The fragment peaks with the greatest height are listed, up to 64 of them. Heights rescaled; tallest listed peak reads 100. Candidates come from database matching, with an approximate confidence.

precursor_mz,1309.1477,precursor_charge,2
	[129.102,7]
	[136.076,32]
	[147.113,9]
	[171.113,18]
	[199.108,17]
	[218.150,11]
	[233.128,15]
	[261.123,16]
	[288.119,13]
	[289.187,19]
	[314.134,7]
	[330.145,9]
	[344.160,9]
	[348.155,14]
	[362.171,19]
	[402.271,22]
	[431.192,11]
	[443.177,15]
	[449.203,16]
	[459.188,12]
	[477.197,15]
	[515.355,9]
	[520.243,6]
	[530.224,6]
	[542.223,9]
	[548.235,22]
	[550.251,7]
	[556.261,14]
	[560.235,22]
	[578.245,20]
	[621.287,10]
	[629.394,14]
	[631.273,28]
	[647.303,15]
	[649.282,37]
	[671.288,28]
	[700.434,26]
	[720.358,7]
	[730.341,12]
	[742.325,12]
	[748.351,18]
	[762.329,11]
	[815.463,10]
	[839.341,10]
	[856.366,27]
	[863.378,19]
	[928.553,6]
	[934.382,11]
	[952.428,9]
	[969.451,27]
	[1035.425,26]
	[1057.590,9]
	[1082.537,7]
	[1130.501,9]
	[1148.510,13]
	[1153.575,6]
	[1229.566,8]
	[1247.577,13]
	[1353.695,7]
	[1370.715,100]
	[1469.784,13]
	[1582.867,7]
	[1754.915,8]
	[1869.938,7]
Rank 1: TPYSEAVDGDLVPTDELDANILAAK (very strong, 99%)
Modifications: none
Precursor error: +0.1 ppm
Share of listed intensity explained: 84%
Bonds covered: 20 of 24
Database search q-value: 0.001
From protein: Protein phosphatase inhibitor 2 (LOC118271738, A0A2H1W780)
Location: 68-92
Interpreted peaks:
147.113 → y1
218.150 → y2
289.187 → y3
402.271 → y4
515.355 → y5
629.394 → y6
700.434 → y7
815.463 → y8
928.553 → y9
1057.590 → y10
1370.715 → y13
1469.784 → y14
1582.867 → y15
1754.915 → y17
1869.938 → y18
199.108 → b2
362.171 → b3
449.203 → b4
578.245 → b5
649.282 → b6
748.351 → b7
863.378 → b8
1035.425 → b10
1148.510 → b11
1247.577 → b12
129.102 → y1-H2O
1353.695 → y13-NH3
344.160 → b3-H2O
431.192 → b4-H2O
560.235 → b5-H2O
631.273 → b6-H2O
730.341 → b7-H2O
1130.501 → b11-H2O
1229.566 → b12-H2O
171.113 → a2
550.251 → a5
621.287 → a6
720.358 → a7
233.128 → int PY-CO
261.123 → int PY
288.119 → int SEA
314.134 → int PTD
330.145 → int PYS-H2O
348.155 → int PYS
443.177 → int PTDE
477.197 → int PYSE
548.235 → int PYSEA
556.261 → int PTDEL
647.303 → int PYSEAV
671.288 → int PTDELD
136.076 → immonium Y

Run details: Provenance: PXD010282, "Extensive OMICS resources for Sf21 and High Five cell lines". Organisms in this study: Spodoptera frugiperda and Trichoplusia ni. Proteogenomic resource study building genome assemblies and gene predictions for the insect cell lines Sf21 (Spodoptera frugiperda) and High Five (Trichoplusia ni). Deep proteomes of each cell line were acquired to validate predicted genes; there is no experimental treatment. Conditions of this sample: strain: Sf21; material: cells; extract: tryptic peptides, high pH reversed-phase prefractionated; method: MaxQuant Andromeda peak list, HCD FTMS. Digestion: trypsin. These are deconvoluted peaks, so an ion of higher charge, the precursor included, can appear at its 1+ m/z.